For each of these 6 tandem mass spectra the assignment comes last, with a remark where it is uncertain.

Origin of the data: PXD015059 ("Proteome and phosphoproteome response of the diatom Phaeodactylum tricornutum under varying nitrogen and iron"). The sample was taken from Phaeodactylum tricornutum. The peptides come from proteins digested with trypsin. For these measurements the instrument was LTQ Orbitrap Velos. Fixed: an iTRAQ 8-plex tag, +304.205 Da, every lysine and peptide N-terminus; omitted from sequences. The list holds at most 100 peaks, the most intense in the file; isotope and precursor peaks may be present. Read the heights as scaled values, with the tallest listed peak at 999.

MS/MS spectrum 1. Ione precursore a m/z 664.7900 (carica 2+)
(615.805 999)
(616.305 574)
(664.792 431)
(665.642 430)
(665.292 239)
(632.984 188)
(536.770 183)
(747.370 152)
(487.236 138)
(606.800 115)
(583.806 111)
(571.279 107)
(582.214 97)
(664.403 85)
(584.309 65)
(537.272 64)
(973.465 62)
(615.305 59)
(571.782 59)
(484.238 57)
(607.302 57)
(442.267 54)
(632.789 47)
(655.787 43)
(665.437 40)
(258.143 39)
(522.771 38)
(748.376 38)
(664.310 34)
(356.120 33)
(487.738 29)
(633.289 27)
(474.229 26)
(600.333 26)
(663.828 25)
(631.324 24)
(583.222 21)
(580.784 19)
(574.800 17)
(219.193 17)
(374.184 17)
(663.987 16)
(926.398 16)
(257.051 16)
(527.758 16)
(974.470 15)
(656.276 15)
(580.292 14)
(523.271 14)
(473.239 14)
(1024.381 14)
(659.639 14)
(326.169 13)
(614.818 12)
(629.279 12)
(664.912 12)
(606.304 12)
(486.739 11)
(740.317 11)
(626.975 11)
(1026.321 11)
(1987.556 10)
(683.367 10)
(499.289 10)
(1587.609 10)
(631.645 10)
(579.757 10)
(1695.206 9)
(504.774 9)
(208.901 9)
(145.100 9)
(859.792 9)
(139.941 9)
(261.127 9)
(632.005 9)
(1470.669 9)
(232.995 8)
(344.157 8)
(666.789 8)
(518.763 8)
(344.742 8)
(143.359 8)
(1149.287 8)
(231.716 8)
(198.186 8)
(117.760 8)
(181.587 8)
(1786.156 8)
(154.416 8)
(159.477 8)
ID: HGTM(+15.99)PEVS(+79.97)A
How sure: very strong
Ion assignments: y2 (257.05), y3-H3PO4 (258.14), internal PEV (326.17), y3 (356.12), b1 (442.27), y5-H3PO4 (484.24), b6²⁺ (487.24), b6²⁺+i (487.74), b2 (499.29), b7²⁺ (536.77), b7²⁺+i (537.27), b8-H3PO4²⁺ (571.28), b8-H3PO4²⁺+i (571.78), y5 (582.21), y5+i (583.22), b3 (600.33), p-H3PO4²⁺ (615.81), p-H3PO4²⁺+i (616.31), p-CH4SO²⁺ (632.79), p-CH4SO²⁺+i (633.29), p-H2O²⁺ (655.79), p-NH3²⁺ (656.28), p²⁺ (664.79), p²⁺+i (665.29), b4 (747.37), b4+i (748.38), b6 (973.47), b6+i (974.47)

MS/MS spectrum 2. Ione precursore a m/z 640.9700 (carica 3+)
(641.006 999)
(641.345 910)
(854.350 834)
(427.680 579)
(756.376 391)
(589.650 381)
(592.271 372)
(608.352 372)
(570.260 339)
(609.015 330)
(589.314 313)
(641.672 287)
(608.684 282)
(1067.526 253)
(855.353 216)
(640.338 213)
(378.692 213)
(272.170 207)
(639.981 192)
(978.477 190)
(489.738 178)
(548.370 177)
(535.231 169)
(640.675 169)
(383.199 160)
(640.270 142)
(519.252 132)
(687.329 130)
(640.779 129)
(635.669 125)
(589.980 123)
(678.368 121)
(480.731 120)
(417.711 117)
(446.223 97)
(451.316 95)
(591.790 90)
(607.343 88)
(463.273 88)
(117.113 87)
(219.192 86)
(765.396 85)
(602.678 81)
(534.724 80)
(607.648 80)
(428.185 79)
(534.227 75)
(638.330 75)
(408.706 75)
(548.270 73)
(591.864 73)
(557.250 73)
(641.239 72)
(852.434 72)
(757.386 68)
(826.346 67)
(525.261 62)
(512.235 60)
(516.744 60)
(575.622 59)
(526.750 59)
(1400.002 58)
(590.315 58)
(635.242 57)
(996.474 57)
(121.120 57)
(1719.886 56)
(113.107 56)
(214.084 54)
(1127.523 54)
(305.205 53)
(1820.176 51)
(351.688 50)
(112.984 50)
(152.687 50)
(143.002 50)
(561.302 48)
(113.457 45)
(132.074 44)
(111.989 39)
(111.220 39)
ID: SATNSSGSAPGNFS(+79.97)PR
How sure: moderate
Ion assignments: tag reporter (113.11), tag reporter (117.11), tag reporter (121.12), y2 (272.17), y7-H3PO4²⁺ (378.69), y7²⁺ (427.68), y7²⁺+i (428.19), b2 (463.27), y10²⁺ (535.23), b4 (678.37), y7-H3PO4 (756.38), y7-H3PO4+i (757.39), b5 (765.40), b6 (852.43), y7 (854.35), y7+i (855.35), b8-H2O (978.48), b8 (996.47), b9 (1067.53)

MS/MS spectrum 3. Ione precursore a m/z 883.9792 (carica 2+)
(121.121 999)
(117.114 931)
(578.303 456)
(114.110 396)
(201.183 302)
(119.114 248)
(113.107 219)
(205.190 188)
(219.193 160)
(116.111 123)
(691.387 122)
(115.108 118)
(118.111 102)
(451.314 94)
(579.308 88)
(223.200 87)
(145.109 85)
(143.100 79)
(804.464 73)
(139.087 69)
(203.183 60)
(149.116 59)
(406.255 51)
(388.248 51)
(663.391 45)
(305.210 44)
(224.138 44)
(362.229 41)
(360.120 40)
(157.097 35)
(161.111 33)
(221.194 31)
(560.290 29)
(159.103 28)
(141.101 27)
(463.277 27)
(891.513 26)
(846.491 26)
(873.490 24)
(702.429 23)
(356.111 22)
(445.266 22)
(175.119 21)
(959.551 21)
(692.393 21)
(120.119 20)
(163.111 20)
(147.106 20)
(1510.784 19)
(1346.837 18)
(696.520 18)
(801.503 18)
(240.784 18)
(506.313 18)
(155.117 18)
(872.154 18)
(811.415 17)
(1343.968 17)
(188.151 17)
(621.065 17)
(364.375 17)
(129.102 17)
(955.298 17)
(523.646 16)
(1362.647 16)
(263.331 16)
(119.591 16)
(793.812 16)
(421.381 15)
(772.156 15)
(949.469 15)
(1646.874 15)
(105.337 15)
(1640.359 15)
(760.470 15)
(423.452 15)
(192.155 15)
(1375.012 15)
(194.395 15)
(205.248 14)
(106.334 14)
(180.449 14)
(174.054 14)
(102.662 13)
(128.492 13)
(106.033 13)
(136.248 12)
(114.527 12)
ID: TGDILSGS(+79.97)SLK isolated at M+1
How sure: weak
Lower-ranked matches: TGDILSGSS(+79.97)LK isolated at M+1, very weak; TGDILS(+79.97)GSSLK isolated at M+1, very weak
Ion assignments (best match): tag reporter (113.11), tag reporter (114.11), tag reporter (115.11), tag reporter (116.11), tag reporter (117.11), tag reporter (118.11), tag reporter (119.11), tag reporter (120.12), tag reporter (121.12), cleaved tag (305.21), b1 (406.26), b2-H2O (445.27), y1 (451.31), b2 (463.28), b3-H2O (560.29), b3 (578.30), b3+i (579.31), a4 (663.39), b4 (691.39), b4+i (692.39), b5 (804.46), b6-H2O (873.49)

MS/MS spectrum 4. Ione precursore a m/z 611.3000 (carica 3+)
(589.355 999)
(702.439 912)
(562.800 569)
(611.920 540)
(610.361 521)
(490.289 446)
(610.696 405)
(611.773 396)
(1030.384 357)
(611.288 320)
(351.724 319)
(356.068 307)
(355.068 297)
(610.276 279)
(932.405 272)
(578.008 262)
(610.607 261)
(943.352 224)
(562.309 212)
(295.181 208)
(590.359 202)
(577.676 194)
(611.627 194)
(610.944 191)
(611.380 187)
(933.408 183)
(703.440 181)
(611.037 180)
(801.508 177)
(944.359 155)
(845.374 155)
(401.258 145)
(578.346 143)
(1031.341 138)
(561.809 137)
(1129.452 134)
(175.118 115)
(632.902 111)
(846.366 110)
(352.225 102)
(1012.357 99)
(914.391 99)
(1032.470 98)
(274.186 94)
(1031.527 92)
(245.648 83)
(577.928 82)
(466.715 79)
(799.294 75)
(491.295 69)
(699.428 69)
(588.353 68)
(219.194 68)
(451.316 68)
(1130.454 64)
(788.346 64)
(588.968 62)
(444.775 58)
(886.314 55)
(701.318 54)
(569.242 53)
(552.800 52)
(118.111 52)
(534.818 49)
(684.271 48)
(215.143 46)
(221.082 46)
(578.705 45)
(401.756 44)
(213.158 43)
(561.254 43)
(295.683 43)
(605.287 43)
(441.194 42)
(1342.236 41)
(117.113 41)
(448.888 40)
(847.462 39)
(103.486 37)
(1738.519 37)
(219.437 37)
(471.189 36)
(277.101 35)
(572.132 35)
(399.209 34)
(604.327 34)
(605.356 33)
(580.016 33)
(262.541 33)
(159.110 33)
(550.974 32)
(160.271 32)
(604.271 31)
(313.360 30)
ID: NAVIVSGSDDQS(+79.97)VR isolated at M+1
How sure: very strong
Ion assignments: tag reporter (117.11), tag reporter (118.11), y1 (175.12), internal VI (213.16), y2 (274.19), y3 (441.19), y9-H3PO4²⁺ (466.72), b2 (490.29), b2+i (491.30), y4 (569.24), b3 (589.36), b3+i (590.36), p-NH3³⁺ (605.29), y5 (684.27), y6-H3PO4 (701.32), b4 (702.44), b4+i (703.44), y7-H3PO4 (788.35), y6 (799.29), b5 (801.51), y8-H3PO4 (845.37), y7 (886.31), y9-H3PO4 (932.41), y9-H3PO4+i (933.41), y8 (943.35), y8+i (944.36), y9-H2O (1012.36), y9 (1030.38), y10 (1129.45), y10+i (1130.45)

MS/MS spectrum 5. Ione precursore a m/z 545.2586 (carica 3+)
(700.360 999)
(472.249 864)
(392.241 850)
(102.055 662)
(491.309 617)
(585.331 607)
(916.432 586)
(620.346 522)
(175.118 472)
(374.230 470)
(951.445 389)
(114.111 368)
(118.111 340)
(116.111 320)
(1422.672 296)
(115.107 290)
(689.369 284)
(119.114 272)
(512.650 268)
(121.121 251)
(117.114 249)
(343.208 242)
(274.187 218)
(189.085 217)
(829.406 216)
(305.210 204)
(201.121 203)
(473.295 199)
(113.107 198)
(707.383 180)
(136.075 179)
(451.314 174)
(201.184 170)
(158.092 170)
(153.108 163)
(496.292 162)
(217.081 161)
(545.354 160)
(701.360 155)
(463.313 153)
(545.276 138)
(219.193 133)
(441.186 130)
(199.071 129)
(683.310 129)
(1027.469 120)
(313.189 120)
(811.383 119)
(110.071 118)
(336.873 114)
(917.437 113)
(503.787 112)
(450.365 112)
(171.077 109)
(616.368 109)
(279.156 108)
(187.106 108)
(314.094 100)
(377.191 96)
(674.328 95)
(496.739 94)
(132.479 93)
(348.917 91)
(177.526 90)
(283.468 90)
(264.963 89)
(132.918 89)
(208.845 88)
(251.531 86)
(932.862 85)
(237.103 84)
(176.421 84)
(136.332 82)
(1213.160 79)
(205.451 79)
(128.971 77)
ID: SVESQ(+0.98)DLES(+79.97)VR
How sure: strong
Ion assignments: E immonium (102.06), tag reporter (113.11), tag reporter (114.11), tag reporter (115.11), tag reporter (116.11), tag reporter (117.11), tag reporter (118.11), tag reporter (119.11), tag reporter (121.12), y1-NH3 (158.09), y1 (175.12), internal ES-CO (189.09), internal ES-H2O (199.07), internal ES (217.08), y2 (274.19), cleaved tag (305.21), y3-H3PO4 (343.21), b1 (392.24), y3 (441.19), a2 (463.31), y4-H3PO4 (472.25), b2-H2O (473.30), b2 (491.31), y5-H3PO4 (585.33), b3 (620.35), y5 (683.31), b4-H2O (689.37), y6-H3PO4 (700.36), y6-H3PO4+i (701.36), b4 (707.38), y7-H3PO4 (829.41), y8-H3PO4 (916.43), y8-H3PO4+i (917.44), b6 (951.45)

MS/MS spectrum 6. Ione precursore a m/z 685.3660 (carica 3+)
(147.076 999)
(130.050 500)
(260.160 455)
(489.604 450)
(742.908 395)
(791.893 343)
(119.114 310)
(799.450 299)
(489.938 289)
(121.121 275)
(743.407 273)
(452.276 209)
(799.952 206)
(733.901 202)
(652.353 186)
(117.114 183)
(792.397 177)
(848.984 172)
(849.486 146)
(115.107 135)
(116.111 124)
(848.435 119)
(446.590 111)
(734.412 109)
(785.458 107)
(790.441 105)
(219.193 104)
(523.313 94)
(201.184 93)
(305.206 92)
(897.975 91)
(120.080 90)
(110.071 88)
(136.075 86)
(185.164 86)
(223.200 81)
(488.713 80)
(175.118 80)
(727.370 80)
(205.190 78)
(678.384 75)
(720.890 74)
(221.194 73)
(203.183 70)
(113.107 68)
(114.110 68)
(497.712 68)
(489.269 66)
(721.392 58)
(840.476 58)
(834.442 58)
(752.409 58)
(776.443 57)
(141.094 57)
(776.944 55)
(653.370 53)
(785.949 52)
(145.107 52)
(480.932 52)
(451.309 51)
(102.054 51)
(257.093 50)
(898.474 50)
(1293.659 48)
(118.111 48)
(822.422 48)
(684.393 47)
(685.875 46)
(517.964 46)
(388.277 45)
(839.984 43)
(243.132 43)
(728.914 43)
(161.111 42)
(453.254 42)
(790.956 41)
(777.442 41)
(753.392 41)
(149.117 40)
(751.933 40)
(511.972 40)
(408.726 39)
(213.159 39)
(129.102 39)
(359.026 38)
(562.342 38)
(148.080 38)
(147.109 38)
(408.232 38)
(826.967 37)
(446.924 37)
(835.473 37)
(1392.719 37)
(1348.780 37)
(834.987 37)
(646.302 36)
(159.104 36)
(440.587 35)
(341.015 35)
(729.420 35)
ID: FAETS(+79.97)TKEIVIQ
How sure: strong
Lower-ranked matches: FAETST(+79.97)KEIVIQ, very weak; FAET(+79.97)STKEIVIQ, very weak
Ion assignments (best match): E immonium (102.05), tag reporter (113.11), tag reporter (114.11), tag reporter (115.11), tag reporter (116.11), tag reporter (117.11), tag reporter (118.11), tag reporter (119.11), tag reporter (121.12), y1-NH3 (130.05), y1 (147.08), y1+i (148.08), internal IV-CO (185.16), internal IV (213.16), y2-NH3 (243.13), y2 (260.16), b1 (452.28), b2 (523.31), internal KE (562.34), b3 (652.35), b7-H3PO4²⁺ (678.38), b7²⁺ (727.37), b8-H3PO4²⁺ (742.91), b8-H3PO4²⁺+i (743.41), b4 (753.39), b8²⁺ (791.89), b8²⁺+i (792.40), b9-H3PO4²⁺ (799.45), b9-H3PO4²⁺+i (799.95), b5-H3PO4 (822.42), b9²⁺ (848.44), b10-H3PO4²⁺ (848.98), b10-H3PO4²⁺+i (849.49), b10²⁺ (897.98), b10²⁺+i (898.47)